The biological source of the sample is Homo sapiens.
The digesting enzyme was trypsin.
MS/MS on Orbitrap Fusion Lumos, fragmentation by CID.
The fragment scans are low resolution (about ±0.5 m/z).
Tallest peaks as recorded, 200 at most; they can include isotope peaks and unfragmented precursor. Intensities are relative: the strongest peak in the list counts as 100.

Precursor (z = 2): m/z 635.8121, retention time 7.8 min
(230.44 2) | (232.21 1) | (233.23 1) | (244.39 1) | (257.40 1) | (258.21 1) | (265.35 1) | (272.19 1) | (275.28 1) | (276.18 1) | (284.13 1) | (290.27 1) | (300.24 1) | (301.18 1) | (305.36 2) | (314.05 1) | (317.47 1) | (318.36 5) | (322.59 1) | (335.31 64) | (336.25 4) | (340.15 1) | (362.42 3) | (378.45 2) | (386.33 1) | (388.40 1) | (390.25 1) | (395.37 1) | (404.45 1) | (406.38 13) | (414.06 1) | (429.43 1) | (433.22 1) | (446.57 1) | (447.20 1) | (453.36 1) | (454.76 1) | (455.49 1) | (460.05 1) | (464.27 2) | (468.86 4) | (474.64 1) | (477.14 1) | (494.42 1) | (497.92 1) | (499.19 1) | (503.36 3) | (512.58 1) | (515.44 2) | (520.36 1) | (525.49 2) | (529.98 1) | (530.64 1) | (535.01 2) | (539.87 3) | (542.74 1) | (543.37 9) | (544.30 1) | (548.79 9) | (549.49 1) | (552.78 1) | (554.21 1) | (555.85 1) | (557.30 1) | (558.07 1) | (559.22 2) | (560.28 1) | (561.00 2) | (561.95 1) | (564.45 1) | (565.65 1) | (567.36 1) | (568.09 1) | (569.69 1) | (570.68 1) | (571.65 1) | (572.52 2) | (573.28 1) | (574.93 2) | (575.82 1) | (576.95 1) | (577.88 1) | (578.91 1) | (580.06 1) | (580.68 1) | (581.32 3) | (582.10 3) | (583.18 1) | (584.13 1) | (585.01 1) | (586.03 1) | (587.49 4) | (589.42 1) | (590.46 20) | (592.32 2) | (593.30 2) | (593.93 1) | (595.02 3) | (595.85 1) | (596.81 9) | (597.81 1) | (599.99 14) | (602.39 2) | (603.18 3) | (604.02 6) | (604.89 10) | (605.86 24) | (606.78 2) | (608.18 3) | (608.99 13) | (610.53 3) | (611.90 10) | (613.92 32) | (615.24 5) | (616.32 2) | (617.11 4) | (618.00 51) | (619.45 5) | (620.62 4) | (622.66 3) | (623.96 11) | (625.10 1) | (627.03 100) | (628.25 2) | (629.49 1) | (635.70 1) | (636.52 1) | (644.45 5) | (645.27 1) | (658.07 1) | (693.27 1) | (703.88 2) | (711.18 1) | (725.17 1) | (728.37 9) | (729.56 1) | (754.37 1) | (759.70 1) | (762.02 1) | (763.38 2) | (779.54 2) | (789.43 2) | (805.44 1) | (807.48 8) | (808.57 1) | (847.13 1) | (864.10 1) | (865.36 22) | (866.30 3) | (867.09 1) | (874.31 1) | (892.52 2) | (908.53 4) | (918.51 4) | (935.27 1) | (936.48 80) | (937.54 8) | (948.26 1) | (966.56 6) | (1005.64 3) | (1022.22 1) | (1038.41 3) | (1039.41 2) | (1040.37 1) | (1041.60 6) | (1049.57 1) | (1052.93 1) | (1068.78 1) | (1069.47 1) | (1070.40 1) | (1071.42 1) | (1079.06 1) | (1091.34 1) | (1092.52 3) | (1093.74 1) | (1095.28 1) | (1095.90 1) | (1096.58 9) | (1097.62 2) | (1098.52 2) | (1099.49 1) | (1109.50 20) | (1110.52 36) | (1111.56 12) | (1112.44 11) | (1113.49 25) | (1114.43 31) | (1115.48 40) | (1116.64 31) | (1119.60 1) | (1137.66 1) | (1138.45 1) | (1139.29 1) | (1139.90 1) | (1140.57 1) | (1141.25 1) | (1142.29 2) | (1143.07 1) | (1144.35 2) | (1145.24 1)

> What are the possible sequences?
[TMTpro]-THTYEC[Carbamidomethyl]R (confidence 0.99)

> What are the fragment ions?
335.31  y2 +C[Carbamidomethyl]R
464.27  y3 +E
728.37  y5 +TY
865.36  y6 +H
406.38  b1 +[TMTpro]-T
543.37  b2 +H
644.45  b3 +T
807.48  b4 +Y
936.48  b5 +E
1096.58  b6 +C[Carbamidomethyl]
548.79  b6++
789.43  b4-H2O
918.51  b5-H2O
378.45  a1
908.53  a5
627.03  prec-H2O++
544.30  b2 M+1
645.27  b3 M+1
729.56  y5 M+1
808.57  b4 M+1
866.30  y6 M+1
937.54  b5 M+1
1097.62  b6 M+1

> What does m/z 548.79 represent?
m/z 548.79 is b6++: the first 6 residues (THTYEC), charge 2+.